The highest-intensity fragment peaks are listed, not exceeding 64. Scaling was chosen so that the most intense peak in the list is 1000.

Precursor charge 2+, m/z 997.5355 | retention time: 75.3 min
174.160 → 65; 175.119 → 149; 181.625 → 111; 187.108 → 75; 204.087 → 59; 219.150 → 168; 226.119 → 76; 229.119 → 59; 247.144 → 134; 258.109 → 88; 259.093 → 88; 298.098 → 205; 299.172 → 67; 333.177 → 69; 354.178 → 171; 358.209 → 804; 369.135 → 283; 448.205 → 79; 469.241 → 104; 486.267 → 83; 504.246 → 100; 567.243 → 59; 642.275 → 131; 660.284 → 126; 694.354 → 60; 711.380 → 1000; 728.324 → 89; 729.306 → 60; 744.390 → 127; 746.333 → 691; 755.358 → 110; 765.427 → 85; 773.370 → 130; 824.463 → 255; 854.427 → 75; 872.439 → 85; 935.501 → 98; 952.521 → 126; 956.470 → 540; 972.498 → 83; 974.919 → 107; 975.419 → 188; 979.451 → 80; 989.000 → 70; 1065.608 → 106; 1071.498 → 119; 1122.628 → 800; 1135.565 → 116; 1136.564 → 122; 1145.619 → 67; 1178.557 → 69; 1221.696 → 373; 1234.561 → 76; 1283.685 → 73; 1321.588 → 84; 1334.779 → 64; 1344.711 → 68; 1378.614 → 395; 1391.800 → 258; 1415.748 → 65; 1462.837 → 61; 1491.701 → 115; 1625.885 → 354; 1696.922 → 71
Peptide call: SVEESAGLVGLQLPQQPGGK
Confidence in the match: very strong, 99%
Calculated mass: 1993.0480 Da
Precursor error: +4.2 ppm
Explained intensity: 50%
Cleavages seen: 12 of 19
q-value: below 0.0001
Protein: Protein FMC1 homolog (Fmc1, A0A3L7IJ59)
Measured neutral mass: 1993.056 Da
Assigned peaks: y7 (711.380), y4 (358.209), y11 (1122.628), y12 (1221.696), y14 (1391.800), y8 (824.463), int. PQQ (354.178), b7-H2O (642.275), b8 (773.370), b7 (660.284), y9 (952.521), b8-H2O (755.358), y10 (1065.608), y5-NH3 (469.241), y9-NH3 (935.501), int. EE (259.093), b9 (872.439), y5 (486.267), int. PQ (226.119), b2 (187.108), b9-H2O (854.427), b13 (1283.685), int. GLQ (299.172), y13 (1334.779), y15 (1462.837), y7-NH3 (694.354), int. VE (229.119)

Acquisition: Sample: Cricetulus griseus. The sample: strain: CHO-K1GS (non-antibody producing); material: cell pellet; medium: CD FortiCHO with 4 mM L-glutamine; treatment: cycloheximide before harvest; dose: 100 µg/ml for 5 min; time: 96 h (exponential phase). The protein sample was treated with trypsin for digestion. The peptide ions were fragmented by HCD; the mass spectrometer was Orbitrap Eclipse.